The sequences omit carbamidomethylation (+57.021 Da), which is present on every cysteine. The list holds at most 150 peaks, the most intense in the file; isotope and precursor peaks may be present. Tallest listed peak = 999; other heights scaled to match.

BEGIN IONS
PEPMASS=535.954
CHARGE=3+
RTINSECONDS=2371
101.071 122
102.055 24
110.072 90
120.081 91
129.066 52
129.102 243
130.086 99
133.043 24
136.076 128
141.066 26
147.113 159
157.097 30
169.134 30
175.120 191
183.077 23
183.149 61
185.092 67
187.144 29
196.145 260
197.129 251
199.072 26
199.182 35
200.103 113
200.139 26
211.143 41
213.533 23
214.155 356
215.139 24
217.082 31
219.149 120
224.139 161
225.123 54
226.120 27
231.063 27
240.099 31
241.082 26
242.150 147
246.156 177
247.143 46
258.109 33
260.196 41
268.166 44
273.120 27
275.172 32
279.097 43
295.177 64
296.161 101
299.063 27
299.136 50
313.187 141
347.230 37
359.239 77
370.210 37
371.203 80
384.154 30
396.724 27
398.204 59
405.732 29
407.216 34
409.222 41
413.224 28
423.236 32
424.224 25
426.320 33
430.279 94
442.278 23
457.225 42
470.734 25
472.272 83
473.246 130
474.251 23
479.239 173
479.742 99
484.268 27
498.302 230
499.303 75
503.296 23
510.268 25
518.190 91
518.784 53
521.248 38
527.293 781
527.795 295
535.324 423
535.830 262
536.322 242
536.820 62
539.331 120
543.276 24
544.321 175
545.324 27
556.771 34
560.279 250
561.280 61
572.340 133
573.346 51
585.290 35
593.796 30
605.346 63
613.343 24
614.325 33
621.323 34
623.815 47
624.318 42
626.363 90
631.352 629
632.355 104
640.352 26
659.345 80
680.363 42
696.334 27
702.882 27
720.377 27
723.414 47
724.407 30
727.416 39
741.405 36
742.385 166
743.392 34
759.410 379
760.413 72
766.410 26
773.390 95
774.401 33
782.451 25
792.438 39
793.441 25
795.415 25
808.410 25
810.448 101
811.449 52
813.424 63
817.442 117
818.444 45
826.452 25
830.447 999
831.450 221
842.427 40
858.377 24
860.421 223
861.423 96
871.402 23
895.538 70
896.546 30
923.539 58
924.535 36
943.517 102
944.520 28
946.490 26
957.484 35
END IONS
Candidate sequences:
1) FVIGDKEPVHAHTR (strong)
Modifications: none
Elemental formula: C72H112N22O20
Explained intensity: 8%
Bond coverage: 9 of 13
Precursor neutral mass: 1604.840 Da
Explained peaks:
* 175.120 = y1
* 413.224 = y3
* 484.268 = y4
* 621.323 = y5
* 720.377 = y6
* 817.442 = y7
* 409.222 = y7^2+
* 946.490 = y8
* 623.815 = y11^2+
* 680.363 = y12^2+
* 247.143 = b2
* 219.149 = a2
* 102.055 = imm(E)
* 110.072 = imm(H)
* 120.081 = imm(F)
* 624.318 = y11^2+ iso1
* 818.444 = y7 iso1

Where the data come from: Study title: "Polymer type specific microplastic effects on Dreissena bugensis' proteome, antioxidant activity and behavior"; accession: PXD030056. The sample was obtained from Dreissena rostriformis bugensis. Recorded for this sample: material: digestive gland. The enzyme used for digestion was trypsin. The measurements were made on Q Exactive HF-X.